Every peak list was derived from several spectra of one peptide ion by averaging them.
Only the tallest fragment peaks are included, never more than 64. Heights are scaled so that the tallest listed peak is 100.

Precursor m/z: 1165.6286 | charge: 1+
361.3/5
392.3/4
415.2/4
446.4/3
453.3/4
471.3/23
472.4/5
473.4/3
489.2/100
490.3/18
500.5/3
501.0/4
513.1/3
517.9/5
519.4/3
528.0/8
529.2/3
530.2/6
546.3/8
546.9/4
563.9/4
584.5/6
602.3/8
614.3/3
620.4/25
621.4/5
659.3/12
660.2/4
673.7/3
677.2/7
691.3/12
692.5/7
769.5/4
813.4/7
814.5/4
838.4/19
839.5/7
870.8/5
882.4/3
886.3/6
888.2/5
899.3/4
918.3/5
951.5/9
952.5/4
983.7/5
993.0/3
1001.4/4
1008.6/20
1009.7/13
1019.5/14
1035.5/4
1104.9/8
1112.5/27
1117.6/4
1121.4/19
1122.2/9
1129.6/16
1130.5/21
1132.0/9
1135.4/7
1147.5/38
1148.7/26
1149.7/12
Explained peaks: 489.2 is y5, 1147.5 is prec-H2O, 620.4 is y6, 471.3 is y5-H2O, 838.4 is y8, 490.3 is y5+i, 1019.5 is b10, 691.3 is y7, 659.3 is b6-H2O, 951.5 is y9, 602.3 is y6-H2O, 546.3 is b5, 839.5 is y8+i, 813.4 is b8-H2O, 621.4 is y6+i, 472.4 is y5-H2O+i, 814.5 is b8-H2O+i, 660.2 is b6-H2O+i, 952.5 is y9+i
Rank 1: TLIFAMPGSTK
Assignment confidence: 99%
Mods: none
Monoisotopic mass: 1164.6213 Da
Share of listed intensity explained: 50%
Protein match: Molybdenum cofactor biosynthesis protein B (moaB, P0AEZ9)
Location: 131-141
Order taken from the database: T1-L2, P7-T10

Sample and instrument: Sampled organism(s): Escherichia coli. MS/MS fragmentation: CID. Fragment m/z values are accurate only to about 0.5.